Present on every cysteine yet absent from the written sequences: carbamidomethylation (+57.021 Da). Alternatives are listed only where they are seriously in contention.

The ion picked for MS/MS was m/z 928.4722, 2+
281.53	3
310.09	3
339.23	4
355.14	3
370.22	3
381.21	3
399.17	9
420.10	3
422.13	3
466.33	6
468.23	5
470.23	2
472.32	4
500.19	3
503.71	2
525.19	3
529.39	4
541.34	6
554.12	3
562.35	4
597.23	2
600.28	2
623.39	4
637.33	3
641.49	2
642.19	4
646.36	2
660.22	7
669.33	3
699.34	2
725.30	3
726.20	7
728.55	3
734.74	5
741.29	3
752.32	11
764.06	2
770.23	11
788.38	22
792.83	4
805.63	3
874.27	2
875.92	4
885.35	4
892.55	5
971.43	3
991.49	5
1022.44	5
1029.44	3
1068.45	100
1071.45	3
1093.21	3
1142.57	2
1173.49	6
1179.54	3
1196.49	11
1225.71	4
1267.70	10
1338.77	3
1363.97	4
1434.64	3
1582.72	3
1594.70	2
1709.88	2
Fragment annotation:
- 874.27: y8
- 971.43: y9
- 1068.45: y10
- 1196.49: y11
- 1267.70: y12
- 1338.77: y13
- 660.22: b7
- 788.38: b8
- 885.35: b9
- 1594.70: b16
- 1709.88: b17
- 1179.54: y11-NH3
- 500.19: b5-H2O
- 642.19: b7-H2O
- 770.23: b8-H2O
Match: TTGEEAAQPPVLTLEGDK
Confidence: 0.99
Could also be: none found
Calculated mass: 1854.9211 Da
Mass error: +4.7 ppm
Explained intensity: 51%
Backbone bonds with an ion: 8 of 17
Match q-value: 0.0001
Measured neutral mass: 1854.930 Da

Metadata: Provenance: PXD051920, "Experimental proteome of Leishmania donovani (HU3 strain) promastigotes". Sample organism: Leishmania donovani. The digest was prepared with trypsin. Analysis was carried out on LTQ Orbitrap Velos. Fragments were measured at unit resolution, so match them within 0.5 m/z.